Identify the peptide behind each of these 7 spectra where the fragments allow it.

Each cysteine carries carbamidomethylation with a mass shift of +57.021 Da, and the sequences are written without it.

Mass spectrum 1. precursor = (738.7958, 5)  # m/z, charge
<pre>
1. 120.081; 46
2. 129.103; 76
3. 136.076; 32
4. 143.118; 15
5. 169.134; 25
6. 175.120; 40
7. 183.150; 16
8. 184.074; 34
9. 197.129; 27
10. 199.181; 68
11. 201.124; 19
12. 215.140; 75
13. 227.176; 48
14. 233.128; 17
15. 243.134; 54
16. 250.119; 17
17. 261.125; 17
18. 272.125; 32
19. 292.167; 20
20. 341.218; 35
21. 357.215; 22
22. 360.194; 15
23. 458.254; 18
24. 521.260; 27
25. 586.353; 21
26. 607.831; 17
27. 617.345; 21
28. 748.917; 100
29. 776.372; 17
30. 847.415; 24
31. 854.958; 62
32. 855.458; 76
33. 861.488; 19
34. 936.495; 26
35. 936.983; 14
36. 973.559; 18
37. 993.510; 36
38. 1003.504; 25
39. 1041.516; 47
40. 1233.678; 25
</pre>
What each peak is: 175.120 [y(1)+ +R] | 458.254 [y(3)+ +PW] | 586.353 [y(4)+ +K] | 1041.516 [y(8)+] | 521.260 [y(8)++] | 243.134 [b(2)+ +IE] | 973.559 [b(19)-NH3++] | 215.140 [a(2)+] | 272.125 [internal VDG] | 357.215 [internal TGVV] | 360.194 [internal PVY] | 136.076 [imm Y]
Suggested sequence: IEVDGIPVYKPVGKPITGVVIDEDLPENDKPWR isolated at M+2
Chance of being right: 0.60
Competing matches: anything else (0.40)

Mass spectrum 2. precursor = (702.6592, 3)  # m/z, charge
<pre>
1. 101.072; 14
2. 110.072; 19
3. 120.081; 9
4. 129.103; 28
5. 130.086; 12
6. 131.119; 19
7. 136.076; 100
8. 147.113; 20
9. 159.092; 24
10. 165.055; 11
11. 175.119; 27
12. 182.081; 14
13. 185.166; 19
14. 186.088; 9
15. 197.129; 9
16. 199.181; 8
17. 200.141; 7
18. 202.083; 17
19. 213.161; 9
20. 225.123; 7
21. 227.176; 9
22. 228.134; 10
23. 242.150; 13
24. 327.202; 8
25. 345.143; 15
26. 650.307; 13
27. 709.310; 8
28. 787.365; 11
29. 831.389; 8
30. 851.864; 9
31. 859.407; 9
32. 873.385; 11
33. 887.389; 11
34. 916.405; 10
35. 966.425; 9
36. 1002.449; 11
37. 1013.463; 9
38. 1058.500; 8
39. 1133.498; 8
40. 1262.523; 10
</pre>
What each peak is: 175.119 [y(1)+ +R] | 650.307 [y(6)+] | 787.365 [y(7)+ +H] | 1002.449 [y(9)+ +SQ] | 1133.498 [y(10)+ +M] | 1262.523 [y(11)+ +E] | 242.150 [b(2)+ +IQ] | 225.123 [b(2)-NH3+] | 110.072 [imm H] | 159.092 [imm W]
Suggested sequence: IQSNITWEMSQHTATSDR isolated at M+1
Chance of being right: 0.55
Competing matches: IQSN[+0.9840]ITWEMSQHTATSDR (0.35)
Either deamidation, or the instrument picked a heavier isotope.

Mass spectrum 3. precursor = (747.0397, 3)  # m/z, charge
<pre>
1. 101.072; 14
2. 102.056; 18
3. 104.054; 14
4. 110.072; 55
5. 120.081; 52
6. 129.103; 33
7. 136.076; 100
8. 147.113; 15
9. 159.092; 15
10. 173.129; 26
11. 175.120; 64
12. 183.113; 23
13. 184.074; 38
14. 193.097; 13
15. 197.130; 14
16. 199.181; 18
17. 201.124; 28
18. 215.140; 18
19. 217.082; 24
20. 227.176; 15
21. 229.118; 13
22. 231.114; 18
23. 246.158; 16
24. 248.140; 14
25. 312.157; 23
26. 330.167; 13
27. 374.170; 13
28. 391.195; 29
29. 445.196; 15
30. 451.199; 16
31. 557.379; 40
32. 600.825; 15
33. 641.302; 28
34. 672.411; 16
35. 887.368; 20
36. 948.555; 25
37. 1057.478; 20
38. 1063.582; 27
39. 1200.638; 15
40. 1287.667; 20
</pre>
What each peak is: 175.120 [y(1)+ +R] | 557.379 [y(5)+] | 672.411 [y(6)+ +D] | 948.555 [y(8)+ +YL] | 1063.582 [y(9)+ +D] | 1200.638 [y(10)+ +H] | 600.825 [y(10)++] | 1287.667 [y(11)+ +S] | 201.124 [b(2)+ +IS] | 330.167 [b(3)+ +E] | 183.113 [b(2)-H2O+] | 312.157 [b(3)-H2O+] | 173.129 [a(2)+] | 217.082 [internal SE] | 229.118 [internal LD] | 445.196 [internal SELD] | 102.056 [imm E] | 104.054 [imm M] | 110.072 [imm H] | 136.076 [imm Y]
Suggested sequence: ISELDVMYSHDYLDAVIVR isolated at M+1
Chance of being right: 0.99
Competing matches: nothing close
PTMs: none; Matched intensity: 58%

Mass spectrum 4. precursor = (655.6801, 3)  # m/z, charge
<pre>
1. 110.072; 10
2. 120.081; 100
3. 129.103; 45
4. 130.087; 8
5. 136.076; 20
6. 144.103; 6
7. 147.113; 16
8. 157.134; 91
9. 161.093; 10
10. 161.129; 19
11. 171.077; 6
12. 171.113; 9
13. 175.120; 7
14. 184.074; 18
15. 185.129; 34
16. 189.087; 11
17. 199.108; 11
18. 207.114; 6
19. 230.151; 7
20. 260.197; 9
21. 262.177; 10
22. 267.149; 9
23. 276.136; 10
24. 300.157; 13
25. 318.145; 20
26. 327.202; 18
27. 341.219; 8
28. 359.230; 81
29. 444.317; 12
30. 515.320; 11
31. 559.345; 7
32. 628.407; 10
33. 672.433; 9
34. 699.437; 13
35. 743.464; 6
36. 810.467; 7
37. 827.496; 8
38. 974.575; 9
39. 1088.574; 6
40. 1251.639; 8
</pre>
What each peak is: 147.113 [y(1)+ +K] | 260.197 [y(2)+ +I] | 444.317 [y(4)+ +AL] | 559.345 [y(5)+ +D] | 672.433 [y(6)+ +L] | 743.464 [y(7)+ +A] | 1088.574 [y(10)+ +TDE] | 1251.639 [y(11)+ +Y] | 185.129 [b(2)+ +AL] | 129.103 [y(1)-H2O+] | 130.087 [y(1)-NH3+] | 157.134 [a(2)+] | 300.157 [internal ALD] | 327.202 [internal PTK] | 136.076 [imm Y]
Suggested sequence: ALSDPTKYTDEALDALIK isolated at M+1
Chance of being right: 0.99
Competing matches: nothing close
PTMs: none; Matched intensity: 42%

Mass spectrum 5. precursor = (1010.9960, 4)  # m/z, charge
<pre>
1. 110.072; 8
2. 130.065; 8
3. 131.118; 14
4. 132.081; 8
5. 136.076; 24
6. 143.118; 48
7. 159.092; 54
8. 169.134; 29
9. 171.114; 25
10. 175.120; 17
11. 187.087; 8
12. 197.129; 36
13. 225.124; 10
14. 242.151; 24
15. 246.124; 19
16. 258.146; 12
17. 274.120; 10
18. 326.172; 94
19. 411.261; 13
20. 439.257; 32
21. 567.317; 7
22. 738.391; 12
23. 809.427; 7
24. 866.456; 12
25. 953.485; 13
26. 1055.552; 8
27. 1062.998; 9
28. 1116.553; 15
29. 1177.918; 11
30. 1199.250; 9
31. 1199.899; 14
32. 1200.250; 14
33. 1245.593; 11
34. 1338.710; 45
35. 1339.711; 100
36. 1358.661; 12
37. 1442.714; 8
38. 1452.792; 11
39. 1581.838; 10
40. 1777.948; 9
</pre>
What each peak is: 175.120 [y(1)+ +R] | 738.391 [y(7)+] | 809.427 [y(8)+ +A] | 866.456 [y(9)+ +G] | 953.485 [y(10)+ +S] | 1116.553 [y(11)+ +Y] | 1245.593 [y(12)+ +E] | 1358.661 [y(13)+ +L] | 1062.998 [y(19)++] | 1199.250 [y(34)+++] | 171.114 [b(2)+ +GL] | 258.146 [b(3)+ +S] | 143.118 [a(2)+] | 110.072 [imm H] | 136.076 [imm Y] | 159.092 [imm W]
Suggested sequence: GLSWGGSLIRPEATGYGLVYYVGHM[+15.9949]LEYSGAGSYAGKR isolated at M+2
Chance of being right: 0.90
Competing matches: nothing close
PTMs: oxidation on M25; Matched intensity: 35%

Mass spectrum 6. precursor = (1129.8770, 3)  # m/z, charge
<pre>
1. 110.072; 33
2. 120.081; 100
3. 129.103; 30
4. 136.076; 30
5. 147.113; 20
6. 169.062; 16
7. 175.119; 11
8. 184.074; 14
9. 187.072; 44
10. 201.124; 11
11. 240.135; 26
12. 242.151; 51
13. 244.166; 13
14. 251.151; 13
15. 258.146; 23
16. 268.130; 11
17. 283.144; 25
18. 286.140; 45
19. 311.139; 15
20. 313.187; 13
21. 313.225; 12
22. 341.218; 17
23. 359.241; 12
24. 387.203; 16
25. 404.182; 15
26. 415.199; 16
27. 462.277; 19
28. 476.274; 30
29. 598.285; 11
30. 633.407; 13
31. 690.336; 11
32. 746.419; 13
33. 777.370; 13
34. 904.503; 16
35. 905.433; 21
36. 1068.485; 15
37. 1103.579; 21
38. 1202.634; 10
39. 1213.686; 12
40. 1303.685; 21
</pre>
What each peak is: 147.113 [y(1)+ +K] | 476.274 [y(4)+ +SLE] | 904.503 [y(8)+] | 187.072 [b(2)+ +EG] | 286.140 [b(3)+ +V] | 129.103 [y(1)-H2O+] | 387.203 [y(7)-H2O++] | 169.062 [b(2)-H2O+] | 268.130 [b(3)-H2O+] | 415.199 [b(4)-H2O+] | 258.146 [a(3)+] | 201.124 [internal SL] | 251.151 [internal LH] | 283.144 [internal FY-CO] | 311.139 [internal FY] | 110.072 [imm H] | 120.081 [imm F] | 136.076 [imm Y]
Suggested sequence: EGVFYGQCSEICGILHSSM[+15.9949]PIVIESVSLEK isolated at M+3
Chance of being right: 0.55
Competing matches: anything else (0.45)

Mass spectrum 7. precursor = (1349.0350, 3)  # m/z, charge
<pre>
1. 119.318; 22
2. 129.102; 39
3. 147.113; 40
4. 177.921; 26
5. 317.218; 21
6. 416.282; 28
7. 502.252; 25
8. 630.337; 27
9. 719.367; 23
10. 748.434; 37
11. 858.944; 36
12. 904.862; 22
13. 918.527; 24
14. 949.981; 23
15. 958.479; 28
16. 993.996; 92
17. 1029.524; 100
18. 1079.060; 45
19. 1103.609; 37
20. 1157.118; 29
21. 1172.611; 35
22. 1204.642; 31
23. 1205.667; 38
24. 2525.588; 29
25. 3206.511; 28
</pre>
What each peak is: 147.113 [y(1)+ +K] | 317.218 [y(3)+ +AV] | 416.282 [y(4)+ +V] | 748.434 [y(7)+ +NAF] | 918.527 [y(9)+ +AV] | 1103.609 [y(11)+ +GQ] | 502.252 [b(5)+] | 958.479 [b(18)++] | 993.996 [b(19)++ +A] | 1029.524 [b(20)++ +A] | 1079.060 [b(21)++ +V] | 1157.118 [b(23)++ +VG] | 129.102 [y(1)-H2O+]
Suggested sequence: LSTAEIEAALIEHHSIAEAAVVGVADELTGQAVNAFVAVK isolated at M+1
Chance of being right: 0.55
Competing matches: LSTAEIEAALIEHHSIAEAAVVGVADELTGQ[+0.9840]AVNAFVAVK (0.30)
Either deamidation, or the instrument picked a heavier isotope.

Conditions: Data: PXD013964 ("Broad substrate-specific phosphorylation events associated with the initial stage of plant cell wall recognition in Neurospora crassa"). Organism of origin: Neurospora crassa. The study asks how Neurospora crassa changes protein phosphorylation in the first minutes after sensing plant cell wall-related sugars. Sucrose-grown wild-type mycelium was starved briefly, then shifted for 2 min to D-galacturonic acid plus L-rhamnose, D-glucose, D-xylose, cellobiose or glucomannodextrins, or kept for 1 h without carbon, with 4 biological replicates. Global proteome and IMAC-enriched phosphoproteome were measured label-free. The proteins underwent trypsin digestion. Spectra were acquired on Q Exactive.